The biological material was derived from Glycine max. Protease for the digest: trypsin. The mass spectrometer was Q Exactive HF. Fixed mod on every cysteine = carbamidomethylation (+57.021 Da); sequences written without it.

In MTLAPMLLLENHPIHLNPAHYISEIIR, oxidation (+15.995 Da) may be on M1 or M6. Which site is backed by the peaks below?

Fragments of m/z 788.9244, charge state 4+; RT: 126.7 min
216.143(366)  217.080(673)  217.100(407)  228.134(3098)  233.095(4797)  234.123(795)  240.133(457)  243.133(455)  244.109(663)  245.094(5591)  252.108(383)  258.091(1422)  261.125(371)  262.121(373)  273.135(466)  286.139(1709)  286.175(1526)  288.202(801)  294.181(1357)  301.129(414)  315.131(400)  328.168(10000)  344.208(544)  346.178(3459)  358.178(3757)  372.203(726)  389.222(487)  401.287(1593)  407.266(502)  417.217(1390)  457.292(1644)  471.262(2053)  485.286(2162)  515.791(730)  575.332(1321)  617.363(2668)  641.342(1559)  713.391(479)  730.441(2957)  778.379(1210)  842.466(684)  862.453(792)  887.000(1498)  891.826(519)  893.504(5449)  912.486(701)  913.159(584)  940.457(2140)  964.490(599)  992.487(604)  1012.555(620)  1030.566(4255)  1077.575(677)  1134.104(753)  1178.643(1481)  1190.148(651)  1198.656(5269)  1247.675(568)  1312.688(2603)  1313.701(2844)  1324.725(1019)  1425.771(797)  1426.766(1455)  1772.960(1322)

b2 at 233.095, b3 at 346.178 and b4 at 417.217 can be explained by M6 but not by M1. M6 bears the modification, and the peptide is MTLAPM[Oxidation]LLLENHPIHLNPAHYISEIIR.

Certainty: firm, 99%
Identified fragments: 288.202 (y2) | 401.287 (y3) | 617.363 (y5) | 730.441 (y6) | 893.504 (y7) | 1030.566 (y8) | 515.791 (y8++) | 1198.656 (y10) | 1312.688 (y11) | 1425.771 (y12) | 713.391 (y12++) | 1772.960 (y15) | 887.000 (y15++) | 1012.555 (y17++) | 1190.148 (y20++) | 233.095 (b2) | 346.178 (b3) | 417.217 (b4) | 328.168 (b3-H2O) | 912.486 (b16-NH3++) | 389.222 (a4) | 217.080 (int(SE)) | 217.100 (int(PM[Oxidation]-CO)) | 228.134 (int(LN)) | 243.133 (int(LE)) | 245.094 (int(PM[Oxidation])) | 252.108 (int(NH)) | 261.125 (int(M[Oxidation]L)) | 273.135 (int(HY-CO)) | 286.175 (int(TLA)) | 301.129 (int(HY)) | 358.178 (int(PM[Oxidation]L)) | 471.262 (int(PM[Oxidation]LL)) | 575.332 (int(PIHLN)) | 1313.701 (y11 isotope)